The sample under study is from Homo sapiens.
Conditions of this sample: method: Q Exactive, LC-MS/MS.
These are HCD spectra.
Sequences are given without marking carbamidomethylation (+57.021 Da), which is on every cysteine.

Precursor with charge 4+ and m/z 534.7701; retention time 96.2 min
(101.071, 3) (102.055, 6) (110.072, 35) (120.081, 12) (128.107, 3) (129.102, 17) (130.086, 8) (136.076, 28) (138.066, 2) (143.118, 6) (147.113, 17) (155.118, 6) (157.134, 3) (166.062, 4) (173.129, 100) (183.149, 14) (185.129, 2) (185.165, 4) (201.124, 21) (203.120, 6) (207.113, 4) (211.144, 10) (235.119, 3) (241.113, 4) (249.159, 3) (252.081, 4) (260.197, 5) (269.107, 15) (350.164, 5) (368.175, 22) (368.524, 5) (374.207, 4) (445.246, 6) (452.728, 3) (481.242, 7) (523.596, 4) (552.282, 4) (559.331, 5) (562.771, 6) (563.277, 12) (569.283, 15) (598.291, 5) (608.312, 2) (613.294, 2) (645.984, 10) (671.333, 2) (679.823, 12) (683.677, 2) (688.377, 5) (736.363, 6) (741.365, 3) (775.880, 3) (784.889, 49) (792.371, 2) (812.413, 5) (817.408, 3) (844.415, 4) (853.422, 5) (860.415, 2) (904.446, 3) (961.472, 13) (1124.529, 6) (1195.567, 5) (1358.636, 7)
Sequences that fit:
1) SLVMHPIYAYGSEEQRQK (0.99)
Modified residues: none; Elemental formula: C94H146N26O29S; Precursor mass error: +2.0 ppm; Bonds covered: 13 of 17; Neutral mass: 2135.051 Da
Peak annotations:
(101.071, 3)[immonium Q] (102.055, 6)[immonium E] (110.072, 35)[immonium H] (120.081, 12)[none] (128.107, 3)[none] (129.102, 17)[y1-18] (130.086, 8)[y1-17] (136.076, 28)[immonium Y] (138.066, 2)[none] (143.118, 6)[none] (147.113, 17)[y1] (155.118, 6)[none] (157.134, 3)[none] (166.062, 4)[none] (173.129, 100)[a2] (183.149, 14)[internal PI-28] (185.129, 2)[none] (185.165, 4)[none] (201.124, 21)[b2] (203.120, 6)[none] (207.113, 4)[none] (211.144, 10)[internal PI] (235.119, 3)[internal HP] (241.113, 4)[internal MH-28] (249.159, 3)[none] (252.081, 4)[none] (260.197, 5)[none] (269.107, 15)[internal MH] (350.164, 5)[none] (368.175, 22)[internal VMH] (368.524, 5)[none] (374.207, 4)[internal PIY] (445.246, 6)[internal PIYA] (452.728, 3)[y7(2+)] (481.242, 7)[y8(2+)] (523.596, 4)[y13(3+)] (552.282, 4)[none] (559.331, 5)[y4] (562.771, 6)[y9(2+)] (563.277, 12)[none] (569.283, 15)[y14(3+)] (598.291, 5)[y10(2+)] (608.312, 2)[internal PIYAY] (613.294, 2)[none] (645.984, 10)[y16(3+)] (671.333, 2)[none] (679.823, 12)[y11(2+)] (683.677, 2)[y17(3+)] (688.377, 5)[y5] (736.363, 6)[y12(2+)] (741.365, 3)[none] (775.880, 3)[y13-18(2+)] (784.889, 49)[y13(2+)] (792.371, 2)[none] (812.413, 5)[none] (817.408, 3)[none] (844.415, 4)[y14-18(2+)] (853.422, 5)[y14(2+)] (860.415, 2)[none] (904.446, 3)[y7] (961.472, 13)[y8] (1124.529, 6)[y9] (1195.567, 5)[y10] (1358.636, 7)[y11]